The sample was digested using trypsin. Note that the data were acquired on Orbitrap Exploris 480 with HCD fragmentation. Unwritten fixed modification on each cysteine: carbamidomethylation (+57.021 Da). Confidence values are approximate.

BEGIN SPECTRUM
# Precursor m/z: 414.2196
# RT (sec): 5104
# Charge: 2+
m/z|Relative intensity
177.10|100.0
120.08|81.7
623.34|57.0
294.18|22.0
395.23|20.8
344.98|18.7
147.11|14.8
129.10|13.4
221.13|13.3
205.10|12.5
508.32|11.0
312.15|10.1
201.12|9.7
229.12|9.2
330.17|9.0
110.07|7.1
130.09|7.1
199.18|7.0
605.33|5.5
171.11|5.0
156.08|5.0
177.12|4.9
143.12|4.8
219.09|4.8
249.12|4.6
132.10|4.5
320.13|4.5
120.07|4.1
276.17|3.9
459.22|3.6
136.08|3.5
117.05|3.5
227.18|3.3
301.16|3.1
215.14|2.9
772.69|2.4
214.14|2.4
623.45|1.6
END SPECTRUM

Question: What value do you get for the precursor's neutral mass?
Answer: It comes to 826.425 Da, via (m/z − 1.00728) × 2.

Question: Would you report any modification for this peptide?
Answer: None to report.

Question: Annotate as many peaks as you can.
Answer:
- Imm-F, 120.08
- y1-H2O, 129.10
- y1-NH3, 130.09
- y1, 147.11
- a2, 177.10
- int. DL-CO, 201.12
- b2, 205.10
- int. LT, 215.14
- int. TF-CO, 221.13
- int. DL, 229.12
- int. TF, 249.12
- y2-H2O, 276.17
- y2, 294.18
- b3, 320.13
- int. DLT, 330.17
- y3, 395.23
- y4, 508.32
- y5-H2O, 605.33
- y5, 623.34

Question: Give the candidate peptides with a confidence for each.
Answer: GFDLTFK, 0.95

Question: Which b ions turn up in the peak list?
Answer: b2 and b3.

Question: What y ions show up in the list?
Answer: y1, y2, y3, y4 and y5.

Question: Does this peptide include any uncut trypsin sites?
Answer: There are none.